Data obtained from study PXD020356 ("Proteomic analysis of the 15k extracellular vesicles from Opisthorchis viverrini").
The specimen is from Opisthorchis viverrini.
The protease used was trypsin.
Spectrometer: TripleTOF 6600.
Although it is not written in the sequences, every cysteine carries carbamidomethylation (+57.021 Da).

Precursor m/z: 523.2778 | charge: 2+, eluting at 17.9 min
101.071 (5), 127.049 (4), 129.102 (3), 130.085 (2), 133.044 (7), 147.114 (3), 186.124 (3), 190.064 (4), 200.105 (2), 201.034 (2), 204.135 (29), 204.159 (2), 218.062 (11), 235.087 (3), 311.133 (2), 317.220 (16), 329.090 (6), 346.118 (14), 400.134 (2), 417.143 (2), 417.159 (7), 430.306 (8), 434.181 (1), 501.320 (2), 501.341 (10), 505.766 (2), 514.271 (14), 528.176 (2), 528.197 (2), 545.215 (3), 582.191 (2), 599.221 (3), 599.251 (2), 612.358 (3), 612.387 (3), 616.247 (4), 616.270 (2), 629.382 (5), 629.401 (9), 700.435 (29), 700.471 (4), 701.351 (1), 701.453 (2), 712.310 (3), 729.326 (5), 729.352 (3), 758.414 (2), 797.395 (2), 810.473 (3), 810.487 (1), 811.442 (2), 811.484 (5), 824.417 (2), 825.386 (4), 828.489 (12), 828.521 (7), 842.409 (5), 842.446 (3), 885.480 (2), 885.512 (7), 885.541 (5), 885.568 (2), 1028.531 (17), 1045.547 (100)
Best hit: CGQAQALLGK
Posterior probability: 99%
Calculated mass: 1044.5386 Da; Precursor mass error: +2.3 ppm; Matched intensity: 78%; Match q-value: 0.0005; Organism: Opisthorchis viverrini; Measured neutral mass: 1044.541 Da; Order not fixed by the main ion series: none
Peak labels: precursor (1045.547), y7 (700.435), y2 (204.135), y3 (317.220), precursor-H2O^2 (514.271), b3 (346.118), y8 (828.489), b2 (218.062), y5 (501.341), y6 (629.401), y4 (430.306), a1 (133.044), b4 (417.159), y9 (885.512), b3-NH3 (329.090), b8 (842.409), imm. Q (101.071), b7 (729.326), b6 (616.247), a2 (190.064), b8-NH3 (825.386), b7-NH3 (712.310), b6-NH3 (599.221), b5 (545.215), y1-H2O (129.102), y1 (147.114), y2-H2O (186.124), int. QA (200.105), b8-H2O (824.417), b5-NH3 (528.197), b4-NH3 (400.134), y1-NH3 (130.085)